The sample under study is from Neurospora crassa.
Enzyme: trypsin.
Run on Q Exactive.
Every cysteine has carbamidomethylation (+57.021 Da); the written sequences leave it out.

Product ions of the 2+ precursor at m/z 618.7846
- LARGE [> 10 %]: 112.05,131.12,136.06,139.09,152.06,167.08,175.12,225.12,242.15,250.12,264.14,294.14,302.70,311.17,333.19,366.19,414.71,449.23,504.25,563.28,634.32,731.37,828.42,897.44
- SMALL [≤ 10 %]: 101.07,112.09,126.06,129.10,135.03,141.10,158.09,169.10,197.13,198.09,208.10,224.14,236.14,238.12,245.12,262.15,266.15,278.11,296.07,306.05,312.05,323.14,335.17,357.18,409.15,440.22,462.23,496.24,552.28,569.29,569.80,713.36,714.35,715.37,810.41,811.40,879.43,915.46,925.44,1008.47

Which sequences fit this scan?
- LQS[+79.9663]PPATEASR | confident, 99%

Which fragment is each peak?
101.07 is Q immonium, 112.09 is R-NH3 immonium, 141.10 is int. PA-CO, 158.09 is y1-NH3, 169.10 is int. PA, 175.12 is y1, 224.14 is b2-H2O, 225.12 is b2-NH3, 242.15 is b2, 245.12 is y2-NH3, 262.15 is y2, 266.15 is int. PPA, 296.07 is int. QS[+79.9663], 311.17 is b3-H3PO4, 333.19 is y3, 357.18 is y7-H2O(2+), 366.19 is y7(2+), 409.15 is b3, 414.71 is y8(2+), 449.23 is y9-H3PO4(2+), 462.23 is y4, 496.24 is int. PPATE, 563.28 is y5, 569.80 is prec-H3PO4(2+), 634.32 is y6, 713.36 is y7-H2O, 714.35 is y7-NH3, 731.37 is y7, 810.41 is y8-H2O, 811.40 is y8-NH3, 828.42 is y8, 897.44 is y9-H3PO4